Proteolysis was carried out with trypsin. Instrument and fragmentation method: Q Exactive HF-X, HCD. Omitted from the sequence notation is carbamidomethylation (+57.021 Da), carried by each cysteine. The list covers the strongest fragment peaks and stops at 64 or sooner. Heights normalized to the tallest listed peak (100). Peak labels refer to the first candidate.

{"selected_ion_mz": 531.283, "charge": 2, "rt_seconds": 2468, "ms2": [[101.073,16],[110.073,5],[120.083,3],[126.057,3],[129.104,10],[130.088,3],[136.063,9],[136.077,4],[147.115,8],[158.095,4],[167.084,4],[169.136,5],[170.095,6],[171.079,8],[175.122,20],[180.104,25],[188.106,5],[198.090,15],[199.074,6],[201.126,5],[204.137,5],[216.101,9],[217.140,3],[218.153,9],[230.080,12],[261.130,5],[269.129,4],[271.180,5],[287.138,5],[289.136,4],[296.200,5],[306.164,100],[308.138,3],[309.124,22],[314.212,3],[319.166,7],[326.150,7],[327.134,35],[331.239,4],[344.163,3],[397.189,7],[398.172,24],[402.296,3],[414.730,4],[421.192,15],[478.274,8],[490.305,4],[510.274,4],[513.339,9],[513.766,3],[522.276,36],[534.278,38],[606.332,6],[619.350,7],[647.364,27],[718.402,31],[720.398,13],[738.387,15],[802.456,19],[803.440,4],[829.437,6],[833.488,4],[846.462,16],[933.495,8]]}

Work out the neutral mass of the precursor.
That works out to 1060.551 Da: (m/z − 1.00728) × 2.

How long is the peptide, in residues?
Number of residues: 9.

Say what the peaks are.
y1 +R (175.122); y2 +M (306.164); y3 +D (421.192); y4 +L (534.278); y5 +I (647.364); y6 +A (718.402); y7 +Q (846.462); y8 +S (933.495); b2 +QS (216.101); b3 +Q (344.163); y1-NH3 (158.095); y2-NH3 (289.136); y7-NH3 (829.437); y7-H2O++ (414.730); b2-H2O (198.090); b2-NH3 (199.074); b3-H2O (326.150); b3-NH3 (327.134); b4-H2O (397.189); b4-NH3 (398.172); b5-H2O (510.274); b7-H2O (738.387); a1 (101.073); a2 (188.106); prec-H2O++ (522.276); internal SQA-H2O (269.129); internal SQA (287.138)

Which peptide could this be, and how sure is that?
QSQAILDMR
Conf.: 99%
Also possible: none